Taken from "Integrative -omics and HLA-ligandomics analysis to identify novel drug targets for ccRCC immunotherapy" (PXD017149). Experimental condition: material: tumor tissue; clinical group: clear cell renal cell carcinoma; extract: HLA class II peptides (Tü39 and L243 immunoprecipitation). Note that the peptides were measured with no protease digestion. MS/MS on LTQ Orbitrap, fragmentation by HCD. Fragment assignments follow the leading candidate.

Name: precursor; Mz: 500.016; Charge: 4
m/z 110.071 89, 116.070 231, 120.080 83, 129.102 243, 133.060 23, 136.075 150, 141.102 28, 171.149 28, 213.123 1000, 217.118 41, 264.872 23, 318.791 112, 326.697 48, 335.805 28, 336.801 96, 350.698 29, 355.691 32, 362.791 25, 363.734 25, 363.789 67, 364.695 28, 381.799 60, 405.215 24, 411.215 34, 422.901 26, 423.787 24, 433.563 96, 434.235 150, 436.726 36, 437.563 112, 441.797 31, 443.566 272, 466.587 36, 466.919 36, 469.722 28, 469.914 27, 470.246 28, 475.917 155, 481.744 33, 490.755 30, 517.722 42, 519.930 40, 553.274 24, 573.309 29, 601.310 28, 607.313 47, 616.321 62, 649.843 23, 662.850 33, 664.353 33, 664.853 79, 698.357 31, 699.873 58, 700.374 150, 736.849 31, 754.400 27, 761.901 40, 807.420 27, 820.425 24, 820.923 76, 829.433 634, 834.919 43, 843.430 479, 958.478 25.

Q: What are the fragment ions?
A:
ion	m/z
y2	213.123
b14^2	843.430
b11^3	443.566
y1	116.070
b12^3	475.917
immonium Y	136.075
b10^2	616.321
b10-H2O^2	607.313
b14-NH3^2	834.919
b13^2	761.901
y15^4	436.726
b10^3	411.215
b6-H2O^2	355.691
internal PYRSPP	698.357
b6^2	364.695
internal PYRSP	601.310
b7-H2O	807.420

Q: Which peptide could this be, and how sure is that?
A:
1. RPKNMTPYRSPPPYVPP, 0.99